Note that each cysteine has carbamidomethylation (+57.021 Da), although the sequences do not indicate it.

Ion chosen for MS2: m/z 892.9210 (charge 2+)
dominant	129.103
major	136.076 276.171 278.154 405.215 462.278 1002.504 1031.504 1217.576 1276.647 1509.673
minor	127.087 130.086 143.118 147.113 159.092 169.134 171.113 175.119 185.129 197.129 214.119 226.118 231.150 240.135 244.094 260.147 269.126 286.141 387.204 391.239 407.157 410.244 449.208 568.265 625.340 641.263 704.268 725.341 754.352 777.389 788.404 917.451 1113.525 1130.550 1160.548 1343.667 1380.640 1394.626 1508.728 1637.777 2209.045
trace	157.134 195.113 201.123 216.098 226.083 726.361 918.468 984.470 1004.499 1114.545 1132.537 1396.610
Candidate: FKEYWNEYYAIMK
Posterior probability: 99%
Could also be: none in contention
Molecular formula: C87H117N17O22S
Calculated monoisotopic mass: 1783.8280 Da
Explained intensity: 65%
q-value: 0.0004
Observed mass: 1783.827 Da
Stretches of unproven order: none
Marked peaks: 147.113 -> y1 +K, 278.154 -> y2 +M, 391.239 -> y3 +I, 462.278 -> y4 +A, 625.340 -> y5 +Y, 788.404 -> y6 +Y, 917.451 -> y7 +E, 1031.504 -> y8 +N, 1217.576 -> y9 +W, 1380.640 -> y10 +Y, 1509.673 -> y11 +E, 1637.777 -> y12 +K, 276.171 -> b2 +FK, 405.215 -> b3 +E, 754.352 -> b5 +YW, 1394.626 -> b10, 129.103 -> y1-18, 130.086 -> y1-17, 260.147 -> y2-18, 387.204 -> b3-18, 726.361 -> a5, 157.134 -> internal AI-28, 185.129 -> internal AI, 216.098 -> internal NE-28, 226.083 -> internal NE-18, 244.094 -> internal NE, 407.157 -> internal NEY, 136.076 -> imm. Y, 159.092 -> imm. W, 918.468 -> y7 13C

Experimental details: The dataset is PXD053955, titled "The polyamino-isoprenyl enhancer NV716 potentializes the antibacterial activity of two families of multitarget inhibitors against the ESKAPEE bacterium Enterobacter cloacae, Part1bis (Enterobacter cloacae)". Source species: Enterobacter cloacae. Sample details: strain: ATCC 23355; material: cell lysate; extract: streptavidin enrichment of click-labelled proteins. Proteins were subjected to digestion with trypsin. Tandem mass spectra were obtained on Q Exactive Plus. Fragment peaks have been charge-reduced to 1+ wherever their charge could be determined.